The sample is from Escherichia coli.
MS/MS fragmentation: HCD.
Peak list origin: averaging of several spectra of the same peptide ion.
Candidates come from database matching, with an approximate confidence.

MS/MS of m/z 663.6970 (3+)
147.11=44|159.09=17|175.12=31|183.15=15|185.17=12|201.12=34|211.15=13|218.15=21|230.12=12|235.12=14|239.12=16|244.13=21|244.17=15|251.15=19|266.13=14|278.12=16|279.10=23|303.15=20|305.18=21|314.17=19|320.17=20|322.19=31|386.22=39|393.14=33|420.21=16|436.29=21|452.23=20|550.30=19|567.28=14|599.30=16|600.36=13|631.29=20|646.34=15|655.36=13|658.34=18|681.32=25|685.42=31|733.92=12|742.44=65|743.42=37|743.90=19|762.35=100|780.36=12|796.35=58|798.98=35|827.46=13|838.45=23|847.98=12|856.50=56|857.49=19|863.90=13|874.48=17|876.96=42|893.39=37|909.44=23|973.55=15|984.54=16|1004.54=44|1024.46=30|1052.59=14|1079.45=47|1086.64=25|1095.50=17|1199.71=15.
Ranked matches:
  GGYDINGLILVEREGQKK - 99%
Modified residues: none
Monoisotopic mass: 1988.0691 Da
Share of listed intensity explained: 25%
Bonds covered: 9 of 17
Source protein: GTPase Era (era, P06616)
Location: 227-244
Organism: Escherichia coli
Order taken from the database: G1-Y3, G7-L8, E12-K17
Matched peaks: 147.11: y1, 278.12: b3, 393.14: b4, 600.36: y10++, 685.42: y12++, 733.92: y13-NH3++, 742.44: y13++, 798.98: y14++, 847.98: y15-NH3++, 856.50: y15++, 874.48: y7, 973.55: y8, 1086.64: y9, 1199.71: y10